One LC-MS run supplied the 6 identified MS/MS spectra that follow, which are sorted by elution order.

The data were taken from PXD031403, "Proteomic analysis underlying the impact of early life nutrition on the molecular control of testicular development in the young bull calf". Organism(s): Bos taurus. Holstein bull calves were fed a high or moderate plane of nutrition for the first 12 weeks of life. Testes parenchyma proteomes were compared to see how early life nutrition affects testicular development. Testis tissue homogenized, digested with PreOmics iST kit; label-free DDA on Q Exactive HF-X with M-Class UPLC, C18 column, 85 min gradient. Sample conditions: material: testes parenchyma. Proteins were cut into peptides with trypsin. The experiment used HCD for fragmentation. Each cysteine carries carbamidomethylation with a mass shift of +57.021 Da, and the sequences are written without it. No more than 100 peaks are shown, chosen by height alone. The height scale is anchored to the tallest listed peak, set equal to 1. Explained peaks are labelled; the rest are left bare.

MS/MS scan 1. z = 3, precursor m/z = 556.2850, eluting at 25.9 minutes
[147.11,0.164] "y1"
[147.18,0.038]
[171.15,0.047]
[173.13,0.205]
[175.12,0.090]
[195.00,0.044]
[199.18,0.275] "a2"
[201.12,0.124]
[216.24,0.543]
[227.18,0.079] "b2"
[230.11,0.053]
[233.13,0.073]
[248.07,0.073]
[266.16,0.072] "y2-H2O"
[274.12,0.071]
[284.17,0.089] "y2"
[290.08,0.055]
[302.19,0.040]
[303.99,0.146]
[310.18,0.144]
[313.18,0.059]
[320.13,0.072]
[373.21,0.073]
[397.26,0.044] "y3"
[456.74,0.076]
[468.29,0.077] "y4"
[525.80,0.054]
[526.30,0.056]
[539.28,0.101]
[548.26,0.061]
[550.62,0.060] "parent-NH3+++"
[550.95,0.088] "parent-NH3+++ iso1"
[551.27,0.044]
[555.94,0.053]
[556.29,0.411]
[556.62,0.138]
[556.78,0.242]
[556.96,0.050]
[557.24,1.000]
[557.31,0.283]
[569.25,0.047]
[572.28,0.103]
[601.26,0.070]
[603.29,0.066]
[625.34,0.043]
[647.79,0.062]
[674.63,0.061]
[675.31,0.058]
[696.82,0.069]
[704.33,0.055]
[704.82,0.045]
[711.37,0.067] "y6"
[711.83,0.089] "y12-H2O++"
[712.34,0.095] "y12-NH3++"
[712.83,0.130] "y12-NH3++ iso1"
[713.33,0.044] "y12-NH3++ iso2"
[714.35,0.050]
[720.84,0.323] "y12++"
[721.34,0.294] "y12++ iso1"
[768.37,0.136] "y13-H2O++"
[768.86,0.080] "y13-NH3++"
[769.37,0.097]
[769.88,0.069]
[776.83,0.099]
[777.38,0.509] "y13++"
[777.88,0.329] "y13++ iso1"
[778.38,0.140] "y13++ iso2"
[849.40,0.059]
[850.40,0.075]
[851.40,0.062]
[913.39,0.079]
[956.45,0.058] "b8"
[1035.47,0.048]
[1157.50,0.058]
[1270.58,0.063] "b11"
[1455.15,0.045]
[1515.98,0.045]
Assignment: ILEREGEENEALHK, almost certain, 99%
Modifications: none | Error: +0.6 ppm | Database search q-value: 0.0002 | Protein: Ubiquitin carboxyl-terminal hydrolase 48 (USP48, A0AAA9TUA9)

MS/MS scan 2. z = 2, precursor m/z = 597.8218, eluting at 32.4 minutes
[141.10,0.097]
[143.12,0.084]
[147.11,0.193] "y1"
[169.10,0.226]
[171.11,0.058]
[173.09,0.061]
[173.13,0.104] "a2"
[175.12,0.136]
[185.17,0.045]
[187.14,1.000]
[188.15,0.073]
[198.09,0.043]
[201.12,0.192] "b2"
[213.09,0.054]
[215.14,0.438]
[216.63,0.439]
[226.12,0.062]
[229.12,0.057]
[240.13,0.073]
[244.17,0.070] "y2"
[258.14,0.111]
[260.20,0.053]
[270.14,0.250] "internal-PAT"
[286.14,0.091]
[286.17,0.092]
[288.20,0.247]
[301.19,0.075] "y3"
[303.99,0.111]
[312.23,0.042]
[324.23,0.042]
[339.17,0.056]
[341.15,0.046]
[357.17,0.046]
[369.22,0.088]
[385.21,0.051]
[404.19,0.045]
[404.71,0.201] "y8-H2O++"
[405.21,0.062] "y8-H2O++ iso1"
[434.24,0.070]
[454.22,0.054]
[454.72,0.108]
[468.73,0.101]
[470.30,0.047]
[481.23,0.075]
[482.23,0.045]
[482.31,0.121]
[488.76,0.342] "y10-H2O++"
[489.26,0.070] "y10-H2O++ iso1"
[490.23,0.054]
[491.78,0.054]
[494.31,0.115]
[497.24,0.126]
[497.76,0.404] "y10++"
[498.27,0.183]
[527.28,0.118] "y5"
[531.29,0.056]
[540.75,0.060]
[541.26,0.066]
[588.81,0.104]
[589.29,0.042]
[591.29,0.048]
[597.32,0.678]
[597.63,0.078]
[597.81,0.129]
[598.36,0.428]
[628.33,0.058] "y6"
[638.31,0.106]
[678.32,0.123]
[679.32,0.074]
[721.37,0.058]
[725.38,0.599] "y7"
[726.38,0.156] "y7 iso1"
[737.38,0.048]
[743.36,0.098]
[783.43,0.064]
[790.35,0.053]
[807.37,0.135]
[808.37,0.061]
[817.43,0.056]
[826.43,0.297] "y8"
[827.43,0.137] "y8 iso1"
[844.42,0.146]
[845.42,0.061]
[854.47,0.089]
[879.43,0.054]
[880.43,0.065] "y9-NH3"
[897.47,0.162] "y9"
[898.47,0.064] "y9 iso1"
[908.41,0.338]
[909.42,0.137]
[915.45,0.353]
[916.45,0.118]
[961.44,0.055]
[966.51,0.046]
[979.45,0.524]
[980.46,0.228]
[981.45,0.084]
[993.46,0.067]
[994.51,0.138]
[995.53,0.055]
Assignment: LSPATPTPEGPK, almost certain, 99%
Modifications: none | Error: -0.1 ppm | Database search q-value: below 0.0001 | Protein: Zinc finger protein 687 (ZNF687, A0AAA9TCS3)

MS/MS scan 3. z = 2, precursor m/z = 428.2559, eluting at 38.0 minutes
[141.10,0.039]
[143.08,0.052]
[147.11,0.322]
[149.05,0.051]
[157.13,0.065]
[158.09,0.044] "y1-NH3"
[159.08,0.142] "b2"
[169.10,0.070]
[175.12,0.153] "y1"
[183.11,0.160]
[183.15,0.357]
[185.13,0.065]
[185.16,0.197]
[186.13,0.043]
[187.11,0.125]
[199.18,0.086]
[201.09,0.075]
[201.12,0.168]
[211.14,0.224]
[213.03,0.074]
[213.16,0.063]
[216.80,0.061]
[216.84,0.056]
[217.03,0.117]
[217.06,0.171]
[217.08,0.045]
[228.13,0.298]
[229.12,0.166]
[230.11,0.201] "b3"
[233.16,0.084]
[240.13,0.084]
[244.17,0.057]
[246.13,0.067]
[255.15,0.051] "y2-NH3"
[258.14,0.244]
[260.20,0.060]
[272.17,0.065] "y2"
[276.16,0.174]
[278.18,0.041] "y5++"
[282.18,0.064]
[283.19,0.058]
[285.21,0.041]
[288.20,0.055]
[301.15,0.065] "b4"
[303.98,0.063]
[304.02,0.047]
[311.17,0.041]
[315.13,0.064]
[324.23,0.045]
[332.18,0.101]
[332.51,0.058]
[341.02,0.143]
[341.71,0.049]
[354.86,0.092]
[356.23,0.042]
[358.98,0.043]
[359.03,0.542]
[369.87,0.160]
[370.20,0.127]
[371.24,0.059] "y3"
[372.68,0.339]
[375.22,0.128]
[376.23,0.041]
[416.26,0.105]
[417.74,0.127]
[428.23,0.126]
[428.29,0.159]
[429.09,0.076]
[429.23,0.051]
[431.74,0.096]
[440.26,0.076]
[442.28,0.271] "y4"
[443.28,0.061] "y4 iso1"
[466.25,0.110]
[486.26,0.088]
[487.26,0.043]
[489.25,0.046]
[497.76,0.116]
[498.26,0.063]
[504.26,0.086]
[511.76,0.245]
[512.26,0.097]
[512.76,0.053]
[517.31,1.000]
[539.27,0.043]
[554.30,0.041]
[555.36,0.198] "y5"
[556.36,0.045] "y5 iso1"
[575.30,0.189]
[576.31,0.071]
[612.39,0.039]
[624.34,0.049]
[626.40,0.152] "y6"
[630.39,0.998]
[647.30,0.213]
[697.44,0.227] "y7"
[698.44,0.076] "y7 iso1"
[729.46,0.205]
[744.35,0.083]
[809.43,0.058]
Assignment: SAAALAVPR, highly likely, 90%
Modifications: none | Error: -0.2 ppm | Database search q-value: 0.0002 | Protein: HEAT repeat-containing protein 6 (HEATR6, E1BHR5)

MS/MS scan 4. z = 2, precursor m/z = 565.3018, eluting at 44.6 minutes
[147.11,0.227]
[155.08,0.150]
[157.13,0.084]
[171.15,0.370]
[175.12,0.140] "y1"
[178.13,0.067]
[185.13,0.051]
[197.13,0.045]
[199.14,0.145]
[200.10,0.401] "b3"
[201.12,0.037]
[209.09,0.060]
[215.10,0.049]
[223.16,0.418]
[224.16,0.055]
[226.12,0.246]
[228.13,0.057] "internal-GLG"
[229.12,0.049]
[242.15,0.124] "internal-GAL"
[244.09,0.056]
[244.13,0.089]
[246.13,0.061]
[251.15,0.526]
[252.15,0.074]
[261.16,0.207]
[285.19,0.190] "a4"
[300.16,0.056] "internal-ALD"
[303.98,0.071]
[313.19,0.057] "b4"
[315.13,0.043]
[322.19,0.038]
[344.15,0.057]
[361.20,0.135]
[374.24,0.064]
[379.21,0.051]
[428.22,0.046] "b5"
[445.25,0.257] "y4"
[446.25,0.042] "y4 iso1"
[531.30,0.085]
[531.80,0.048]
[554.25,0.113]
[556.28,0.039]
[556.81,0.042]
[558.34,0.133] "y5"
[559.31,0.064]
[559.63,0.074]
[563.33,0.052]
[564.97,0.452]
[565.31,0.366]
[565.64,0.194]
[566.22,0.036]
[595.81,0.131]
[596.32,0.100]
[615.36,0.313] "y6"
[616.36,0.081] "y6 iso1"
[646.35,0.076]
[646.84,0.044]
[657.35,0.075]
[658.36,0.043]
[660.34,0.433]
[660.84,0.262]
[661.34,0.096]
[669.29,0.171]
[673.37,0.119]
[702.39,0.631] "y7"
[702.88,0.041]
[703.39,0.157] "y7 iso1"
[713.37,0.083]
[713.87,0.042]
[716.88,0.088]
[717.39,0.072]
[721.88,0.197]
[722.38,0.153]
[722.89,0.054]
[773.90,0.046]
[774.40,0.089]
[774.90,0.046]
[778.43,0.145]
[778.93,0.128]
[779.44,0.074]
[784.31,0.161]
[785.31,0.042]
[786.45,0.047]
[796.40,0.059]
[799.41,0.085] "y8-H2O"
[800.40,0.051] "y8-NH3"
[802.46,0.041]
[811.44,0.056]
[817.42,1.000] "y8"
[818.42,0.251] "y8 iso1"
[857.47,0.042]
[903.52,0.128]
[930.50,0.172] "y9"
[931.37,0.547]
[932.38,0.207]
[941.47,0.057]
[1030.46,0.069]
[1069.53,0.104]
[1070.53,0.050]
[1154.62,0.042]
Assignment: AGALDSGLGNVR, almost certain, 99%
Modifications: none | Error: +0.3 ppm | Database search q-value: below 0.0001 | Protein: Basement membrane-specific heparan sulfate proteoglycan core protein (LAMA1, F1MEG3)

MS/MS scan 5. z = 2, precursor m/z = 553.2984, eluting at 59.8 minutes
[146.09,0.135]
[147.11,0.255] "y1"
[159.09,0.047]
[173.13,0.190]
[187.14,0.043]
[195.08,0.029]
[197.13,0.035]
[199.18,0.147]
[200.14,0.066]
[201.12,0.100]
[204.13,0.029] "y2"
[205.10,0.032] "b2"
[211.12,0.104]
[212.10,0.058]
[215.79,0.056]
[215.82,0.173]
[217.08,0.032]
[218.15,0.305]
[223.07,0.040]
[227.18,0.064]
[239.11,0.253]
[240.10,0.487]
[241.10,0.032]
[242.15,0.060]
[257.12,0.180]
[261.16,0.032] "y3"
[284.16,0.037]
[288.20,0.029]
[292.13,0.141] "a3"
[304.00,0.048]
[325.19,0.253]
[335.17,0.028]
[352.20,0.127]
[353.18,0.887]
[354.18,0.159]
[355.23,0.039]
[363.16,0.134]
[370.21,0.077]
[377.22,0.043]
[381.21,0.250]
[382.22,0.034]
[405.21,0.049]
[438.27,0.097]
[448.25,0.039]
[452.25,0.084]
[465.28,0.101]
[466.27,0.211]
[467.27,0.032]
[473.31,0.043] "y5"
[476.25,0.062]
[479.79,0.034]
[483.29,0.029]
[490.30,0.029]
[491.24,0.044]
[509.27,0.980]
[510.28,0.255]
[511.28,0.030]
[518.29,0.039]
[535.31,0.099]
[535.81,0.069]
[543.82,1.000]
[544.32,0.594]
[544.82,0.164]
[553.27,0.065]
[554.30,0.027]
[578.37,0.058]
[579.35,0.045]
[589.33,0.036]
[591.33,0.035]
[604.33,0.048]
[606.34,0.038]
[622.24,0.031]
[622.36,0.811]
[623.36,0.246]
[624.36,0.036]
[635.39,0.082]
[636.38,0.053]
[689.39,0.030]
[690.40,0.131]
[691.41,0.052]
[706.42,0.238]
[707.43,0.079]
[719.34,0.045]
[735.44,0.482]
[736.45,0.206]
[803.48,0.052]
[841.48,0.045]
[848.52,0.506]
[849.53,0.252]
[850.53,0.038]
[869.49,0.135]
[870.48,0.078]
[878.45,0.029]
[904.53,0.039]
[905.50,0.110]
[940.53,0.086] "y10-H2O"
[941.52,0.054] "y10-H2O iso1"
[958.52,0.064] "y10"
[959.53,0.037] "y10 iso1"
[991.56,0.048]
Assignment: FGDDVVLVGGK, highly likely, 90%
Modifications: none | Error: +0.7 ppm | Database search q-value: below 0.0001 | Protein: Eukaryotic translation initiation factor 2-alpha kinase 3 (EIF2AK3, A5D791)

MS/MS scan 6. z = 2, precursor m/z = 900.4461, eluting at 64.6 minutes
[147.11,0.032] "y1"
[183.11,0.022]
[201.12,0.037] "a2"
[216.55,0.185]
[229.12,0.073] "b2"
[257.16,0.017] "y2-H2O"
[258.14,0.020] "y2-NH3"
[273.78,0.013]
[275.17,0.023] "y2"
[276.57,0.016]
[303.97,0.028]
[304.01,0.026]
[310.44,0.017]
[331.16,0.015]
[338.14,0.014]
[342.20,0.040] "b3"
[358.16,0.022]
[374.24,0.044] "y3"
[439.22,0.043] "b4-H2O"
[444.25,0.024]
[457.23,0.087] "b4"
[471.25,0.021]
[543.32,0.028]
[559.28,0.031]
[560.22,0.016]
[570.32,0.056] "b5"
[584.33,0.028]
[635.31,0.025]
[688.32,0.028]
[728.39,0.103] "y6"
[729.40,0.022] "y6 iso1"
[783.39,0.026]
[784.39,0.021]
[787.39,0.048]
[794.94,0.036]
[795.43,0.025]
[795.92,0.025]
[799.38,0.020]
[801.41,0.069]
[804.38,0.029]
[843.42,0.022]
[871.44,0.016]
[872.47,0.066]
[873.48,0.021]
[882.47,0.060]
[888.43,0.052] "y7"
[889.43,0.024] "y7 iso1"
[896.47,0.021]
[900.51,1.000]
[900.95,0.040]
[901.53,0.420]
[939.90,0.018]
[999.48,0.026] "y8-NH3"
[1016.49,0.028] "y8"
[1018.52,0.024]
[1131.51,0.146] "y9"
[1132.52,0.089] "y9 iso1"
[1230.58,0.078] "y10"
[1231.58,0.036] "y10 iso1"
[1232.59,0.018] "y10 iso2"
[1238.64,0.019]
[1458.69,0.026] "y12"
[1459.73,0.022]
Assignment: EVLDLVDQCPEQVQK, almost certain, 99%
Modifications: only the fixed ones | Error: +0.3 ppm | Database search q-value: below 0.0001 | Protein: UMP-CMP kinase 2, mitochondrial (CMPK2, F1N2W6)